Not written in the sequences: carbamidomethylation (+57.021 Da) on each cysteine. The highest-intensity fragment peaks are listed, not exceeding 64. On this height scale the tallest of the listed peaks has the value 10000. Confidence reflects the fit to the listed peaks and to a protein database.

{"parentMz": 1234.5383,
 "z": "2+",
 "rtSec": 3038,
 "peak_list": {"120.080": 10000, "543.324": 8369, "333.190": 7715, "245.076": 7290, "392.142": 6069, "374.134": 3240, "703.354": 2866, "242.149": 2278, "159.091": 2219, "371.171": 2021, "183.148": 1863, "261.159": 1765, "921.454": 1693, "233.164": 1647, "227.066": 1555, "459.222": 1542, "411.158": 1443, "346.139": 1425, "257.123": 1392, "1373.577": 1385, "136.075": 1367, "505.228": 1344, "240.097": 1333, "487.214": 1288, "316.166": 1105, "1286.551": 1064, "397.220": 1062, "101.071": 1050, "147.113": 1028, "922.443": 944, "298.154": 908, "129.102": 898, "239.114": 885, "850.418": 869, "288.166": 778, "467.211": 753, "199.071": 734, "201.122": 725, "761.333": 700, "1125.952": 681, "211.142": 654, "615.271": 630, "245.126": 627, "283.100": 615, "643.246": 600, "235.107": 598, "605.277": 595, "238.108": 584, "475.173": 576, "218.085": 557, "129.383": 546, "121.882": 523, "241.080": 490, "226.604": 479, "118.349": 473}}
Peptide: EDFLQQNGYSSYDAFCPIWK
Confidence: 99%
Other candidates: none close
PTMs: only the fixed ones
Molecular formula: C113H154N26O35S
Theoretical neutral mass: 2467.0791 Da
Mass error: -6.9 ppm
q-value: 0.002
Stretches of unproven order: E1-D2, N7-D13, P17-I18
Ions assigned: 147.11 y1 | 333.19 y2 | 543.32 y4 | 703.35 y5 | 850.42 y6 | 921.45 y7 | 245.08 b2 | 392.14 b3 | 505.23 b4 | 761.33 b6 | 129.10 y1-H2O | 316.17 y2-NH3 | 227.07 b2-H2O | 374.13 b3-H2O | 487.21 b4-H2O | 615.27 b5-H2O | 183.15 int. PI-CO | 211.14 int. PI | 233.16 int. FL-CO | 242.15 int. LQ | 257.12 int. QQ | 261.16 int. FL | 371.17 int. CPI | 397.22 int. PIW | 101.07 imm Q | 120.08 imm F | 136.08 imm Y | 159.09 imm W

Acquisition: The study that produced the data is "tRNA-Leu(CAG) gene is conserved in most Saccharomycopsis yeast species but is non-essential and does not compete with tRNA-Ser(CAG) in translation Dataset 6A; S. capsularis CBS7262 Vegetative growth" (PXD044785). The biological material was derived from Saccharomycopsis capsularis. The study asks whether the conserved tRNA-Leu(CAG) gene in Saccharomycopsis yeasts causes CUG codons to be translated as leucine, particularly during sporulation. This dataset profiles the proteome of vegetatively grown S. capsularis CBS7262. One sample was analysed as a fractionated digest and as a whole cell lysate, to check CUG codon translation by mass spectrometry. Conditions of this sample: strain: CBS7262; material: cells; time: vegetative growth, 3 days; medium: YPD agar. The protease used was trypsin. Spectra were acquired by HCD fragmentation; the instrument was Q Exactive.